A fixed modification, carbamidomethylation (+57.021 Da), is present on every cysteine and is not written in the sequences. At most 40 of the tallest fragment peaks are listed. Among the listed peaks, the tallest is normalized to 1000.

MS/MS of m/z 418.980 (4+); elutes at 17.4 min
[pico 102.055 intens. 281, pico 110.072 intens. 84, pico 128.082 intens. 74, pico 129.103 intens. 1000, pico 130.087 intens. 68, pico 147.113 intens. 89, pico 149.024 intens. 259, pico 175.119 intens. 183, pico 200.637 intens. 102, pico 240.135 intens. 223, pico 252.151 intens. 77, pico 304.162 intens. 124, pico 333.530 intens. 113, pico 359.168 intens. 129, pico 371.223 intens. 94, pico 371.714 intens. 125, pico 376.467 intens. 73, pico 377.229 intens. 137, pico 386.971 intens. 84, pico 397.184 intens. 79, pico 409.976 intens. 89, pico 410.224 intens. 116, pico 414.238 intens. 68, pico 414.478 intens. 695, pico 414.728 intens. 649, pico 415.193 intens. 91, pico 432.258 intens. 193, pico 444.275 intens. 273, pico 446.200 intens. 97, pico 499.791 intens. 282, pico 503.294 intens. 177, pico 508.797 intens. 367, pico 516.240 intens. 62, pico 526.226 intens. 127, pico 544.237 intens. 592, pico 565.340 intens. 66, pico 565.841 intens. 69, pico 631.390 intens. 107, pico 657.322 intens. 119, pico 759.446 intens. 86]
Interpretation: EREEIEKQKAKER [0.99]
Modified residues: none
Calculated monoisotopic mass: 1671.8904 Da
Matched intensity: 65%
Cleavages seen: 10 of 12
Protein: 28 kDa heat- and acid-stable phosphoprotein (PDAP1, Q13442)
Position in protein: 111-123
Protein's organism: Homo sapiens
Fragment annotation: 102.055 (a1), 175.119 (y1), 252.151 (y4²⁺), 304.162 (y2), 371.223 (y6-H2O²⁺), 371.714 (y6-NH3²⁺), 377.229 (y9³⁺), 397.184 (b3-H2O), 414.478 (p-H2O⁴⁺), 414.728 (p-NH3⁴⁺), 415.193 (b3), 432.258 (y3), 444.275 (y7²⁺), 499.791 (y8-H2O²⁺), 503.294 (y4), 508.797 (y8²⁺), 516.240 (a4), 526.226 (b4-H2O), 544.237 (b4), 565.340 (y9²⁺), 565.841 (y9²⁺ 13C), 631.390 (y5), 657.322 (b5), 759.446 (y6)

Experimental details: Sample organism: Homo sapiens. Sample conditions: strain: K562; material: cytoplasmic fraction; extract: total protein; method: nanoLC-MS/MS Q Exactive Plus, data-dependent. The digesting enzyme was trypsin. Tandem mass spectra were obtained by HCD.